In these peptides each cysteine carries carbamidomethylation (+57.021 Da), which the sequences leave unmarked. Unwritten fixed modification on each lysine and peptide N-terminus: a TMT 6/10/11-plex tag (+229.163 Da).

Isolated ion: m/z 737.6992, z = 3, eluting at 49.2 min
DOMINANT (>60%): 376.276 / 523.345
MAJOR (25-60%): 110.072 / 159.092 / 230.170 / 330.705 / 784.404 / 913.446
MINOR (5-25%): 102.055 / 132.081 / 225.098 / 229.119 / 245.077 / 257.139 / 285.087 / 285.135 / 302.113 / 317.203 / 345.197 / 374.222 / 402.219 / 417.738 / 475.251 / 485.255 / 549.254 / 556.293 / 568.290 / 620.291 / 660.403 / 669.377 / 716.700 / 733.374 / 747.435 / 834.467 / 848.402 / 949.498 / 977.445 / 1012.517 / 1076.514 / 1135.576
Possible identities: {"DGM[Oxidation]ALDEVWDSSHFK": "99%"}
Mods: oxidation on M3
Molecular formula: C92[13C]8H149N21[15N]2O31S
Bond coverage: 14 of 14
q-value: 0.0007
Protein's organism: Mus musculus
Observed mass: 2210.076 Da
What each peak is: Imm-E (102.055), Imm-H (110.072), Imm-W (159.092), int(SH) (225.098), int(LD) (229.119), tag ion (230.170), int(DE) (245.077), int(HF-CO) (257.139), int(HF) (285.135), int(WD) (302.113), a1 (317.203), y3++ (330.705), b1 (345.197), y4++ (374.222), y1 (376.276), b2 (402.219), y5++ (417.738), y6++ (475.251), b3-CH4SO (485.255), y2 (523.345), b3 (549.254), b4-CH4SO (556.293), y7++ (568.290), b4 (620.291), y3 (660.403), b5-CH4SO (669.377), b5 (733.374), y4 (747.435), b6-CH4SO (784.404), y5 (834.467), b6 (848.402), b7-CH4SO (913.446), y6 (949.498), b7 (977.445), b8-CH4SO (1012.517), b8 (1076.514), y7 (1135.576)

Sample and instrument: Species sampled: Mus musculus. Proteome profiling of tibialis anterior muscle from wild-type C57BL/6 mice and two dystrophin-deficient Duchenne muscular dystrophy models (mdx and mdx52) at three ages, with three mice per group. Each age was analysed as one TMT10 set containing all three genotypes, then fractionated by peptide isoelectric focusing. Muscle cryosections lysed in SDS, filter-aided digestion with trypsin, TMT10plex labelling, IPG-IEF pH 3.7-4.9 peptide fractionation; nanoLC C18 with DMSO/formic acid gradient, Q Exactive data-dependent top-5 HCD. Experimental condition: strain: C57BL/6 background; material: tibialis anterior muscle; health: mixed: healthy and Duchenne muscular dystrophy models; time: 16 weeks of age; multiplexed genotypes: wild type, mdx, mdx52 (3 mice each); fraction: IEF fraction 25. Digestion of the proteins employed trypsin. Spectra were recorded on Q Exactive using HCD fragmentation.